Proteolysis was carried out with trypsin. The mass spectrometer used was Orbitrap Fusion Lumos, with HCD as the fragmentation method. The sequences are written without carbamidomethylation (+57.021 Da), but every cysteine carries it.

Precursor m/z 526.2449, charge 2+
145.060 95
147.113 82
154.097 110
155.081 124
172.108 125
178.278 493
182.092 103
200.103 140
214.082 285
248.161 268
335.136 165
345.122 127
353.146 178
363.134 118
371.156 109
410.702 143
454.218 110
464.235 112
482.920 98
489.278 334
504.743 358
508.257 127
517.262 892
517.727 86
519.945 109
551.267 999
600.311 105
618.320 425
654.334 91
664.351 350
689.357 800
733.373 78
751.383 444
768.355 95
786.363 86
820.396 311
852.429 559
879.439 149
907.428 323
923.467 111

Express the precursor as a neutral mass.
Evaluating 2 × (m/z − 1.00728) gives 1050.475 Da.

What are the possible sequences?
(carb)-TSMAEGERK (confidence 0.90)

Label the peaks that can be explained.
* 689.357 = y6+
* 618.320 = y5+
* 489.278 = y4+
* 907.428 = y8+
* 820.396 = y7+
* 214.082 = b2-H2O+
* 335.136 = a3+
* 410.702 = y7++
* 345.122 = b3-H2O+
* 363.134 = b3+
* 454.218 = y8++
* 600.311 = y5-H2O+
* 145.060 = b1+
* 517.727 = precursor-NH3++
* 147.113 = y1+

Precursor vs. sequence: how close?
The m/z calculates to 526.2455, so the error is -1.1 ppm.

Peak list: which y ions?
y1, y4, y5, y6, y7 and y8.

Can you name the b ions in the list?
b1 and b3.

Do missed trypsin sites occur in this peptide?
Total missed: 1 (after R8).